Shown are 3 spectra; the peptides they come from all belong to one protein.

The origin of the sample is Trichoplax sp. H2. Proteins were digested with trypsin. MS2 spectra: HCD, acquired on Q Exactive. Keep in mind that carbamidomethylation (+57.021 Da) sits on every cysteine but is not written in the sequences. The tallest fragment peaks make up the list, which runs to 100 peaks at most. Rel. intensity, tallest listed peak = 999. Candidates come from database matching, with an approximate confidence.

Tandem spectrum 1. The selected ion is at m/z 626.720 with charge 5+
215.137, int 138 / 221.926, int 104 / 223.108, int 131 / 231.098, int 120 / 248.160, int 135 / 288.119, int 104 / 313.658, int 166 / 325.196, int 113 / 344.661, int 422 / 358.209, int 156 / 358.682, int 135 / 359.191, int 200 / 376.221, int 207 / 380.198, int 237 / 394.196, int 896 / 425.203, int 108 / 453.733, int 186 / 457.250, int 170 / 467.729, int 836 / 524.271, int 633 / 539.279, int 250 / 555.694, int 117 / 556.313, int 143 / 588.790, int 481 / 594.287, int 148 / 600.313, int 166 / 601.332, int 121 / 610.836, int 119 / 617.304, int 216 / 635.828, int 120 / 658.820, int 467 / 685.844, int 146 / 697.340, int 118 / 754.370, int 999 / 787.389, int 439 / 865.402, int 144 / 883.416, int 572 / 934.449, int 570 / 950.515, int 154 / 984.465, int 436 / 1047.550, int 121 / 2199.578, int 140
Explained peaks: {"215.14": "int. TL", "231.10": "int. TE", "248.16": "y2", "288.12": "int. EGT", "313.66": "y5(2+)", "344.66": "b6(2+)", "358.21": "y3-18", "359.19": "y3-17", "376.22": "y3", "394.20": "b7(2+)", "467.73": "b8(2+)", "524.27": "b9(2+)", "539.28": "y4", "588.79": "b10(2+)", "617.30": "b11(2+)", "658.82": "b12-18(2+)", "697.34": "y6", "754.37": "y7", "787.39": "b7", "865.40": "y8-18", "883.42": "y8", "934.45": "b8", "950.52": "b17(2+)", "984.47": "y9", "1047.55": "b9"}
Best candidate: ALHDHNVFLEGTLLKPNM[+15.9949]VTEGASYQTK (confidence 99%)

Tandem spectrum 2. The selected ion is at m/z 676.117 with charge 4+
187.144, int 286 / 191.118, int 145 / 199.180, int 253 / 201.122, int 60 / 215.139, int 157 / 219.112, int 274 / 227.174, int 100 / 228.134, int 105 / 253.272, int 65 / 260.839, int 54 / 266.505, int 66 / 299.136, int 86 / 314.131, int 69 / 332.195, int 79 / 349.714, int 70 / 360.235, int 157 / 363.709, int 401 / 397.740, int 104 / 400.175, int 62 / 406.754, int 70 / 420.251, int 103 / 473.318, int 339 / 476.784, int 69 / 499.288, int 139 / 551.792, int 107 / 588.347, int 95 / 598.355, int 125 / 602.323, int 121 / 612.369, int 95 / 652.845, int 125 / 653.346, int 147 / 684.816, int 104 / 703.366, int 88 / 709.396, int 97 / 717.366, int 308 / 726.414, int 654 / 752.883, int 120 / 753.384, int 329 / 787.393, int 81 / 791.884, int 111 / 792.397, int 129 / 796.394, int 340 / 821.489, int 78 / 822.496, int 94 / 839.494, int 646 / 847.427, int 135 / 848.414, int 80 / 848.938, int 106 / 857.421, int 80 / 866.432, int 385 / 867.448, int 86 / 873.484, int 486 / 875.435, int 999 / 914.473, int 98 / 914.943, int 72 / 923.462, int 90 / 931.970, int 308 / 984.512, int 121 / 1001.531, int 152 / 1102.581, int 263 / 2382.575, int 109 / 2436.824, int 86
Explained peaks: {"199.18": "int. LL-28", "227.17": "int. LL", "228.13": "int. VQ", "360.24": "y3", "363.71": "b7(2+)", "420.25": "b8(2+)", "473.32": "y4", "499.29": "b5", "551.79": "y10(2+)", "588.35": "y5", "598.36": "b6", "602.32": "y11(2+)", "652.85": "y12(2+)", "653.35": "y12(2+) isotope", "703.37": "y6", "709.40": "b7-17", "717.37": "y13(2+)", "726.41": "b7", "752.88": "y14(2+)", "787.39": "y15-18(2+)", "796.39": "y15(2+)", "821.49": "b8-18", "839.49": "b8", "866.43": "y17-18(2+)", "873.48": "y8", "875.44": "y17(2+)", "923.46": "y18-17(2+)", "931.97": "y18(2+)", "984.51": "y9-17", "1001.53": "y9", "1102.58": "y10"}
Best candidate: VDKGVVQLLGTSAETTTQGLDDLGKR (confidence 99%)

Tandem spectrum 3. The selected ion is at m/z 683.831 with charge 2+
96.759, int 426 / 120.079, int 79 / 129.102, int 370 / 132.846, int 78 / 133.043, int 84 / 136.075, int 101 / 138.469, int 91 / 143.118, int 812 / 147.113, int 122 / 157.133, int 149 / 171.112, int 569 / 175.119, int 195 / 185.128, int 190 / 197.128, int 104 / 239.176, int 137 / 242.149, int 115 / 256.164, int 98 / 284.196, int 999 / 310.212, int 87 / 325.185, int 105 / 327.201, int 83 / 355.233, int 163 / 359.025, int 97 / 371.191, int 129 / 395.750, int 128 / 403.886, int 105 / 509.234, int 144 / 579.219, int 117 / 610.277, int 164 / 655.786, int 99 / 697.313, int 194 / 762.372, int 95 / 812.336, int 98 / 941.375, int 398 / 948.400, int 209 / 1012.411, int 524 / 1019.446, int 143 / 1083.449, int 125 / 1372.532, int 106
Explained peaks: {"129.10": "y1-18", "143.12": "a2", "147.11": "y1", "157.13": "int. LA-28", "171.11": "b2", "185.13": "int. LA", "256.16": "int. LAA", "284.20": "b3", "355.23": "b4", "371.19": "int. LAAD", "509.23": "y5", "610.28": "y6", "697.31": "y7", "941.38": "y9", "1012.41": "y10", "1083.45": "y11"}
Best candidate: GILAADESTGTM[+15.9949]GK (confidence 99%)

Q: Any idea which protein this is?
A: Fructose-bisphosphate aldolase (TRIADDRAFT_38271, B3S803, Trichoplax adhaerens).

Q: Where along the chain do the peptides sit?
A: GILAADESTGTMGK (26-39), VDKGVVQLLGTSAETTTQGLDDLGKR (106-131), ALHDHNVFLEGTLLKPNMVTEGASYQTK (213-240).

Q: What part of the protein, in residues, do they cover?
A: The coverage comes to 68 of 361 residues, or 19%.